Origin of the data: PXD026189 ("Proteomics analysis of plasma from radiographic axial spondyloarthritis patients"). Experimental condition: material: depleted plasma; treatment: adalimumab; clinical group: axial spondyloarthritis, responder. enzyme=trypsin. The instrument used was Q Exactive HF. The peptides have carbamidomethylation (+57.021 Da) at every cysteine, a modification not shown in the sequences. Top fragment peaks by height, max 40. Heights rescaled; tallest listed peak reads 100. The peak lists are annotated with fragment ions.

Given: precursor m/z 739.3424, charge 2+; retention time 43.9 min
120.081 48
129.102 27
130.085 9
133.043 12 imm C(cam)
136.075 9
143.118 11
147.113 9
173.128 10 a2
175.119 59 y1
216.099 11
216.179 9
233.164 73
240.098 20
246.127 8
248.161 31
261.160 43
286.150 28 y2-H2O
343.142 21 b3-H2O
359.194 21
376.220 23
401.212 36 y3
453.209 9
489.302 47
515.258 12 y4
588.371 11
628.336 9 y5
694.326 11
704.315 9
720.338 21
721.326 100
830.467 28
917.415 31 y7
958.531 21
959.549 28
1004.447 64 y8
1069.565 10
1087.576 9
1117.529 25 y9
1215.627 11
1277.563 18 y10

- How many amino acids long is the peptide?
  12 residues.

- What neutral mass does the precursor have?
  Evaluating 2 × (m/z − 1.00728) gives 1476.670 Da.

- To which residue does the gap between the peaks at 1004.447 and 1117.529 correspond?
  For a gap of 113.082, the match is leucine or isoleucine (L/I), with residue mass 113.084.

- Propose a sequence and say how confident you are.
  {"VTCLSCELNPER": 0.99}
Probably mixed in: FLEQQNQVLQTK/2 at m/z 738.40, with y1 147.113, y2 248.161, b2 261.160, y3 376.220, y4 489.302, y5 588.371, y8 958.531, y10 1215.627